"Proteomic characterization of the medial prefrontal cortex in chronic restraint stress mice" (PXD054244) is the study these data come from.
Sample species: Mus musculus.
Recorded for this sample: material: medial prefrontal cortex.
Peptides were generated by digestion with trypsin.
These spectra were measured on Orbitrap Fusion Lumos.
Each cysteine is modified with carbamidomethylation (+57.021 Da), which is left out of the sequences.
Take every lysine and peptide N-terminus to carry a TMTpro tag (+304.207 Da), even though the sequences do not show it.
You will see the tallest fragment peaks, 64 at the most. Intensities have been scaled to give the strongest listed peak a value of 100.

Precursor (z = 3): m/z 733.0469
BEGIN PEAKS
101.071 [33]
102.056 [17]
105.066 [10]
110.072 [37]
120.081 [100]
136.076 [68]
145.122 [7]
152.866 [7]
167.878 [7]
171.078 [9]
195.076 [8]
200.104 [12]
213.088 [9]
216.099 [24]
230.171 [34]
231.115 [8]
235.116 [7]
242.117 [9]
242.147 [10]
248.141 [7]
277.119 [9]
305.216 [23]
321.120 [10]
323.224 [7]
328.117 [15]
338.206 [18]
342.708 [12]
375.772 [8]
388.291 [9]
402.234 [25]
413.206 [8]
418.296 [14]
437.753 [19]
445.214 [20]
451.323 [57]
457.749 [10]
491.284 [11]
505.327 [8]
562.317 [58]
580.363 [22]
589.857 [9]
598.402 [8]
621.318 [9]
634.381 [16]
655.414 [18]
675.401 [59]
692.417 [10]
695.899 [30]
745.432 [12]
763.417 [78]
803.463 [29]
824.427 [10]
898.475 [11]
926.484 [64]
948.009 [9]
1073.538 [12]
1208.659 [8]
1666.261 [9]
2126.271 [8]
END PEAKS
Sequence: ISEEYFAQTDEEK
Est. probability: 99%
PTMs: only the fixed ones
Theoretical neutral mass: 2196.1083 Da
Bond coverage: 9 of 12
Precursor neutral mass: 2196.119 Da
Interpreted peaks:
101.071: imm(Q)
102.056: imm(E)
120.081: imm(F)
136.076: imm(Y)
305.216: whole tag
418.296: b1
451.323: y1
505.327: b2
580.363: y2
634.381: b3
763.417: b4
824.427: y4
926.484: b5
1073.538: b6